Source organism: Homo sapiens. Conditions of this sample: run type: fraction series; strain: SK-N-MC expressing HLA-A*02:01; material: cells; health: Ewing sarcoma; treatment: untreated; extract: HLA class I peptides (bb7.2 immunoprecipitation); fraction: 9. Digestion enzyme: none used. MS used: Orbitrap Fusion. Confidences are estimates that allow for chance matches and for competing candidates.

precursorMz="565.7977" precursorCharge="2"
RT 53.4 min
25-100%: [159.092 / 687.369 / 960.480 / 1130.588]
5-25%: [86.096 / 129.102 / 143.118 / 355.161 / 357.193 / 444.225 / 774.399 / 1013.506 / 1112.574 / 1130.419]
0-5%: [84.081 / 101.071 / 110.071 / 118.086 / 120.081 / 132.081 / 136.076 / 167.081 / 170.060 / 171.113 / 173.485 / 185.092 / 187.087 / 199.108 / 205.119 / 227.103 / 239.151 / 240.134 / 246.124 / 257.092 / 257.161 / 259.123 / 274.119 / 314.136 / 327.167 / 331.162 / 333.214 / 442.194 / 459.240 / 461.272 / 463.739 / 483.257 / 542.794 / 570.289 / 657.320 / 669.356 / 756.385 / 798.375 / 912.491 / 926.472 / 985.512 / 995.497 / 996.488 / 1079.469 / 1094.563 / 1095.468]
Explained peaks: y1 118.086, y2 205.119, y3 333.214, y4 461.272, y6 687.369, y7 774.399, y8 960.480, b2 171.113, b3 357.193, b4 444.225, b7 798.375, b8 926.472, b8(2+) 463.739, b9 1013.506, y6-H2O 669.356, y7-H2O 756.385, b9-H2O 995.497, b9-NH3 996.488, a2 143.118, a9 985.512, precursor 1130.588, internal-SP-H2O 167.081, internal-SP 185.092, internal-PE-CO 199.108, internal-PE 227.103, internal-WS-CO 246.124, internal-QK 257.161, internal-WS 274.119, internal-SPE 314.136, internal-PEQ 355.161, internal-SPEQ 442.194, internal-PEQK 483.257, internal-PEQKS 570.289, imm K-NH3 84.081, imm L/I 86.096, imm Q 101.071, imm W 159.092
Candidates, best first:
- GLWSPEQKSV, confident
PTMs: none | Molecular formula: C51H79N13O16 | Bond coverage: 7 of 9 | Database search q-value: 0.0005 | Protein's organism: Homo sapiens